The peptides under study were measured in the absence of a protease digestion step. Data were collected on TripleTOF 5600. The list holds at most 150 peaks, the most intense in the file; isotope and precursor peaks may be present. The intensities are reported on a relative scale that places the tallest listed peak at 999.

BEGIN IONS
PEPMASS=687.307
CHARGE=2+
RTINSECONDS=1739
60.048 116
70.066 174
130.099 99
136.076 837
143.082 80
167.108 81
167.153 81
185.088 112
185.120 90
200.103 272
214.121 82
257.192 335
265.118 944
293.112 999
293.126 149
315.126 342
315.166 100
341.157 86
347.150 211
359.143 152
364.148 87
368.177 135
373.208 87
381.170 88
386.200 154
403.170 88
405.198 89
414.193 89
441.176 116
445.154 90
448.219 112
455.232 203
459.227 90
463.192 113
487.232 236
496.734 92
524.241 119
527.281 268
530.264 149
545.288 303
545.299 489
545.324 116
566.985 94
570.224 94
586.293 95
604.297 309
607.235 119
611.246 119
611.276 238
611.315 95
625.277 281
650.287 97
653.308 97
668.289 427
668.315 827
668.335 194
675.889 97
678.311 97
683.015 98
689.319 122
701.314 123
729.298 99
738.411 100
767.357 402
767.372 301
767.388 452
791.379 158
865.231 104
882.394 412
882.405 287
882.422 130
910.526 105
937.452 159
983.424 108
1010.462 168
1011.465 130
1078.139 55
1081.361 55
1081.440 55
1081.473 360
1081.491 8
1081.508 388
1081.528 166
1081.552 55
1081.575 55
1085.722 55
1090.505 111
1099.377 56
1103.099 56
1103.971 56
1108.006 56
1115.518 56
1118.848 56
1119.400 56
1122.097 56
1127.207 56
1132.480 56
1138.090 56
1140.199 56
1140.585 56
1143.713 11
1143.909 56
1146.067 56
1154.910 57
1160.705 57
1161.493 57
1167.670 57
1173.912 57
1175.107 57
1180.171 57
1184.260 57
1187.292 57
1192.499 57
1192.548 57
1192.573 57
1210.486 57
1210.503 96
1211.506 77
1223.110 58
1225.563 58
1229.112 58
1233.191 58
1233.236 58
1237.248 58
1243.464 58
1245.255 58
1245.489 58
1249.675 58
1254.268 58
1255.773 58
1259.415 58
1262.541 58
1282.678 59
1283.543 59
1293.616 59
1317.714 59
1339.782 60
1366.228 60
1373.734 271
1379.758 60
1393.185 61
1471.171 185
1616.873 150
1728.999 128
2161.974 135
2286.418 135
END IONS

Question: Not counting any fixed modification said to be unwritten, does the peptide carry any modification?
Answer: No, none to report.

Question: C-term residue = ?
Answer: Tyrosine (Y).

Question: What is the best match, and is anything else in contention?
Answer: YEAQDVGSGREY 0.99

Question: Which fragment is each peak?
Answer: 293.11 is b2, 265.12 is a2, 136.08 is imm Y, 668.29 is y6, 882.39 is y8, 1081.51 is y10, 767.37 is y7, 611.28 is y5, 1010.46 is y9, 1011.47 is y9 13C, 607.24 is b5, 524.24 is y4, 650.29 is y6-18, 496.73 is y9-18^2, 364.15 is b3, 1192.50 is b11